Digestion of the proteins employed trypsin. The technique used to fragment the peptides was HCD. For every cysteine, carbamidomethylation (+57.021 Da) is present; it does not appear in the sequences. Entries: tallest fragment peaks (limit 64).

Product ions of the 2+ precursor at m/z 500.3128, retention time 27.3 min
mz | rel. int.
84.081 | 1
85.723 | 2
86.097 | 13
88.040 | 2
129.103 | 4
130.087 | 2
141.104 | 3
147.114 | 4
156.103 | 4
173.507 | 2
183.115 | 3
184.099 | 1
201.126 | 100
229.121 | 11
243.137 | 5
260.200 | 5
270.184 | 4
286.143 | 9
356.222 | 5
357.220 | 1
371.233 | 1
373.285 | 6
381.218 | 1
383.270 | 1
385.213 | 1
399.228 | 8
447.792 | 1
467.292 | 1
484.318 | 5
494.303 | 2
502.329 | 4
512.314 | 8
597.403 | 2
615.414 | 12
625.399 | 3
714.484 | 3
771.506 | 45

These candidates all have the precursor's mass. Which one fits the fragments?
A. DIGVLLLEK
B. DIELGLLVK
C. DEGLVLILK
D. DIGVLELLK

Option D.

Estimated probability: 99%
Assigned peaks:
ion	m/z
Imm-K-NH3	84.08
Imm-L/I	86.10
a1	88.04
y1-H2O	129.10
y1-NH3	130.09
y1	147.11
a2	201.13
b2	229.12
internal-LE	243.14
y2	260.20
internal-IGV	270.18
b3	286.14
internal-LEL	356.22
a4	357.22
y3	373.29
internal-IGVL	383.27
b4	385.21
internal-GVLE	399.23
y4-H2O	484.32
y4	502.33
y5-H2O	597.40
y5	615.41
y6	714.48
y7	771.51